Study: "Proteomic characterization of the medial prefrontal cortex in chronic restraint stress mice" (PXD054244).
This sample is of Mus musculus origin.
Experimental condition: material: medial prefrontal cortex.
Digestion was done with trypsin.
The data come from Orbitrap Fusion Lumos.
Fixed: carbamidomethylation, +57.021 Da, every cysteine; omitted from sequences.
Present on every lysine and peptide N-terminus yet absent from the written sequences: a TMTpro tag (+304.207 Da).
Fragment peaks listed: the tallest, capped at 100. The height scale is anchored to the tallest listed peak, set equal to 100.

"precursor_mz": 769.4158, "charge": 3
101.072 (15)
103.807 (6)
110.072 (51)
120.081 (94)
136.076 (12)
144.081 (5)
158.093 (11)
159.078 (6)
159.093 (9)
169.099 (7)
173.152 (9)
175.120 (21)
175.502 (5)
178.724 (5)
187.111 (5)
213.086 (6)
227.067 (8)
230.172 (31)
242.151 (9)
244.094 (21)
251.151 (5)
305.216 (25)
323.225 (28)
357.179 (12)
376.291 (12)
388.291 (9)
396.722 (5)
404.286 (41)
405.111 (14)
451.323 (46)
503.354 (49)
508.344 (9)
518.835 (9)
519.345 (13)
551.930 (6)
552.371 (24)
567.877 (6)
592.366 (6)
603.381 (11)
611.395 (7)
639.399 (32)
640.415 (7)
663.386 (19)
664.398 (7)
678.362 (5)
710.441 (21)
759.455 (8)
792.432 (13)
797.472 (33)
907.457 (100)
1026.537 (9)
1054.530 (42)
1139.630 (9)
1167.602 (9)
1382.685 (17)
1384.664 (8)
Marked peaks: {"451.323": "y1 +K", "552.371": "y2 +T", "639.399": "y3 +S", "710.441": "y4 +A", "797.472": "y5 +S", "1139.630": "y8 +QDV", "404.286": "b1 +V", "503.354": "b2 +V", "663.386": "b3 +C", "792.432": "b4 +E", "907.457": "b5 +D", "1054.530": "b6 +F", "1167.602": "b7 +L", "376.291": "a1", "1026.537": "a6", "159.078": "internal-SA", "242.151": "internal-LQ", "244.094": "internal-QD", "357.179": "internal-LQD", "405.111": "internal-CED", "101.072": "imm(Q)", "120.081": "imm(F)", "305.216": "whole tag"}
Match: VVCEDFLQDVSASTK
Conf.: very strong, 99%
PTMs: only the fixed ones; Precursor error: +5.8 ppm; Explained intensity: 65%; Bond coverage: 12 of 14; Source protein: Poly [ADP-ribose] polymerase (Parp1, Q921K2); Protein's organism: Mus musculus; Measured neutral mass: 2305.226 Da; Order not shown by the fragments: Q8-V10